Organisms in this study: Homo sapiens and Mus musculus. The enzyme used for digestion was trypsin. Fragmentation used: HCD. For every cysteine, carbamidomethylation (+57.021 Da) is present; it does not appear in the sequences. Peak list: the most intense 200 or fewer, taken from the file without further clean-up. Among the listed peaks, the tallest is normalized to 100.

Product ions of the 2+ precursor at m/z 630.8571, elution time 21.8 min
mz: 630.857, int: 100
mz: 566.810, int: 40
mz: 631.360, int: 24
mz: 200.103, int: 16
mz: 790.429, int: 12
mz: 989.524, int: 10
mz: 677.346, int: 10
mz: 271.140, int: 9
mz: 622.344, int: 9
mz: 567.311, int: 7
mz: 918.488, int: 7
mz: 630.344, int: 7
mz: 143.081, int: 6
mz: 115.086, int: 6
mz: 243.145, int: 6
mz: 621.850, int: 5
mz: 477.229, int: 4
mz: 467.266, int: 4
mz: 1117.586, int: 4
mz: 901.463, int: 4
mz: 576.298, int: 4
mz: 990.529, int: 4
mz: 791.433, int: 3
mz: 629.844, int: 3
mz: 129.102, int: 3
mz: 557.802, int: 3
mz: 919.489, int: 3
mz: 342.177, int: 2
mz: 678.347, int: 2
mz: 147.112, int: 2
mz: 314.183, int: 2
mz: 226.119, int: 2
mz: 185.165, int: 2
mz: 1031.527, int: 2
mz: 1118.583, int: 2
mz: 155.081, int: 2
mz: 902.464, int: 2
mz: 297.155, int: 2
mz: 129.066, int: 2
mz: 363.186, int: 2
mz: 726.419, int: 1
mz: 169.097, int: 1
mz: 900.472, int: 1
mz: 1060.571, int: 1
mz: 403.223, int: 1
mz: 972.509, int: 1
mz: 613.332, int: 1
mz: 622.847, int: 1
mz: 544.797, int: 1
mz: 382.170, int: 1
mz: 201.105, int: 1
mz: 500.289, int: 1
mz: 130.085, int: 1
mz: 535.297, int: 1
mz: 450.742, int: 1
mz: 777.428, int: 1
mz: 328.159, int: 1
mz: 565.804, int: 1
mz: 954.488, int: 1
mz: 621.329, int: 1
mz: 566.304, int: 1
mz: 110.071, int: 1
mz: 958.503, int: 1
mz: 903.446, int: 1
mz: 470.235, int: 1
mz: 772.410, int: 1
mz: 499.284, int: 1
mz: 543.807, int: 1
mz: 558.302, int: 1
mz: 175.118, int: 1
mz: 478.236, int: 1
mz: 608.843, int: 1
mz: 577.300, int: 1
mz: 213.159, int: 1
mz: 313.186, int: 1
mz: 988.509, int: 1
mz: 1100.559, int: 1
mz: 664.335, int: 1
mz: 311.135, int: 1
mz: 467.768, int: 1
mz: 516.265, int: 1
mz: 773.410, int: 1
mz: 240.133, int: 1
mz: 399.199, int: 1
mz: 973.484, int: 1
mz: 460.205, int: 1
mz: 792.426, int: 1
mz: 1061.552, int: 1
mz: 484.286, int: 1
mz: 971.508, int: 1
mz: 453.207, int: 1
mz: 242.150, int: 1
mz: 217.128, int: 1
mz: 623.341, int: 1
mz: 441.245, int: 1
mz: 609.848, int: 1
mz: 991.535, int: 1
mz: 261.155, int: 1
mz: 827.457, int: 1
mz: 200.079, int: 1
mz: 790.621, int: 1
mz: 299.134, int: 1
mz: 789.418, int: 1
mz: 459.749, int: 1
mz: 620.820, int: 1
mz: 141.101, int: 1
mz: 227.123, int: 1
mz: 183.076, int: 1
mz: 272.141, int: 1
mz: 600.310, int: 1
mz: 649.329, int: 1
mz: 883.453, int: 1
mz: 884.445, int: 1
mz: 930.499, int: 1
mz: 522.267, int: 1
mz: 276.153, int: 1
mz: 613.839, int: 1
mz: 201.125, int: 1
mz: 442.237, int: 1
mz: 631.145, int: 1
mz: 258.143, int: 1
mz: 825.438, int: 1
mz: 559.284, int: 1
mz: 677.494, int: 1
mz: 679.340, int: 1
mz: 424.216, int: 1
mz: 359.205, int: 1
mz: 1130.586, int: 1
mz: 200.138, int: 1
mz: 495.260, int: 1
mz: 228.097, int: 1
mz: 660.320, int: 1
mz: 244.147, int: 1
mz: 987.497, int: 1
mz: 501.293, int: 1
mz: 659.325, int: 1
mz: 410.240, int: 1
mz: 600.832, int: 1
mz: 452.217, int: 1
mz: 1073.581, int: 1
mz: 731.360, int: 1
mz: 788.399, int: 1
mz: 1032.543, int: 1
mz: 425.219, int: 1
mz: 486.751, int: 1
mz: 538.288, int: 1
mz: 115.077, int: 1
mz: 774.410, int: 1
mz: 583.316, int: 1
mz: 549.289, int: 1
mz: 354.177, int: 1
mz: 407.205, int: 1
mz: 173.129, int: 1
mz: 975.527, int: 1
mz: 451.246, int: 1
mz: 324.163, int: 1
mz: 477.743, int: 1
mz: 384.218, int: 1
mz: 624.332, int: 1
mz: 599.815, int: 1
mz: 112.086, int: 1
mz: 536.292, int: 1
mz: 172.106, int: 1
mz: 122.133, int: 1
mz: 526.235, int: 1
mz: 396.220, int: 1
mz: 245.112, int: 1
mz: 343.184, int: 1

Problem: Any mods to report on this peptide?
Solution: Modifications to report: none.

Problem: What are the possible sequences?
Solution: LVDRLETMRK (prob. 0.99)

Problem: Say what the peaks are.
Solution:
112.086,imm(R-NH3)
129.102,y1-H2O
130.085,y1-NH3
147.112,y1
185.165,a2
213.159,b2
324.163,y5-NH3(2+)
467.266,y7(2+)
467.768,y7(2+)+i
484.286,b4
516.265,y8-NH3(2+)
535.297,y4
549.289,b9-NH3(2+)
557.802,b9(2+)
558.302,b9(2+)+i
565.804,y9-NH3(2+)
566.304,y9-NH3(2+)+i
621.850,prec-H2O(2+)
622.344,prec-NH3(2+)
622.847,prec-NH3(2+)+i
630.857,prec(2+)
631.360,prec(2+)+i
664.335,y5
726.419,b6
777.428,y6
827.457,b7
930.499,a8
958.503,b8
1031.527,y8-NH3
1130.586,y9-NH3